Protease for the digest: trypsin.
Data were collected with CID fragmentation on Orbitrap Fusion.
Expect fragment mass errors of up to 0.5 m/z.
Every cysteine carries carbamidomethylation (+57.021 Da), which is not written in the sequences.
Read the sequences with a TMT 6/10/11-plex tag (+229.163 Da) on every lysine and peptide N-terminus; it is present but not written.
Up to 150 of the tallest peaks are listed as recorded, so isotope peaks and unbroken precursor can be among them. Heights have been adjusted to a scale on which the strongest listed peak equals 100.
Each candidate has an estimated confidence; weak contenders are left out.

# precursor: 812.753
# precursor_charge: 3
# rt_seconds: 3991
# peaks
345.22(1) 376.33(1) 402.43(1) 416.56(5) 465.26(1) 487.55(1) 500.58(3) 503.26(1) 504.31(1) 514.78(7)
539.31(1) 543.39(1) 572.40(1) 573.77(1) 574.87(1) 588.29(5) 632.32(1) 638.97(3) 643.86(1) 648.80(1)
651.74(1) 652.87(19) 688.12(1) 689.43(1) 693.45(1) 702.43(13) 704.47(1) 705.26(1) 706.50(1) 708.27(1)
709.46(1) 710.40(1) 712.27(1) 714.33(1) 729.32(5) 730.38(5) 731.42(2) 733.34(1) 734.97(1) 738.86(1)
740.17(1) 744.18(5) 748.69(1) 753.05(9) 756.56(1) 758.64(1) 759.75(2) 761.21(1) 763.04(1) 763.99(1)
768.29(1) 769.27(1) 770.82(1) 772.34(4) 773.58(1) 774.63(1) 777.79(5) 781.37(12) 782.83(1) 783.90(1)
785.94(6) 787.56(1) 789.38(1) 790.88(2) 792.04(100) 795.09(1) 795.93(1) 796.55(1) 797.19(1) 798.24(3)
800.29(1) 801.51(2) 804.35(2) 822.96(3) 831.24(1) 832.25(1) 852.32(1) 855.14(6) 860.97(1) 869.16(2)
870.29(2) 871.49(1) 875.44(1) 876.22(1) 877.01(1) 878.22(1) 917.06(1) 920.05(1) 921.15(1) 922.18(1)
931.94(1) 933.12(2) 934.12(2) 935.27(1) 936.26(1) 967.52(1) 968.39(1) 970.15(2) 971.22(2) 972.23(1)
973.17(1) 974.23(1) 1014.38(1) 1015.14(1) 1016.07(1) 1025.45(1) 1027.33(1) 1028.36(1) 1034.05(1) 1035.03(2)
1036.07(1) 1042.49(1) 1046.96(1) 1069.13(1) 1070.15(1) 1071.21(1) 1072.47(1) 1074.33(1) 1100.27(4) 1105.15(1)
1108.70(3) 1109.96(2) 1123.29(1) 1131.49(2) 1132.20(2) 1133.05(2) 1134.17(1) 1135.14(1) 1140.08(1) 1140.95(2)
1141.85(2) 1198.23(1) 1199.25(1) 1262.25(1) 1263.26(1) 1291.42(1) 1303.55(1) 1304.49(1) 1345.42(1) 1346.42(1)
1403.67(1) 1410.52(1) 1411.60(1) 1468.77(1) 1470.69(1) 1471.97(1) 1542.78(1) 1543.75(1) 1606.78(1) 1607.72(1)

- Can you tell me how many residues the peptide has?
  Number of residues: 17.

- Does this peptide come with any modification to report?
  Yes. On the peptide: oxidation on M11.

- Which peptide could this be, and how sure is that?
  DKEPVFEVTGM(+15.99)PENVDR
P(correct): 99%

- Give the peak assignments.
  416.56 -> b3^2 | 702.43 -> b2 | 729.32 -> y6 | 781.37 -> b10^2

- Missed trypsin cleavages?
  Yes, 1: after K2.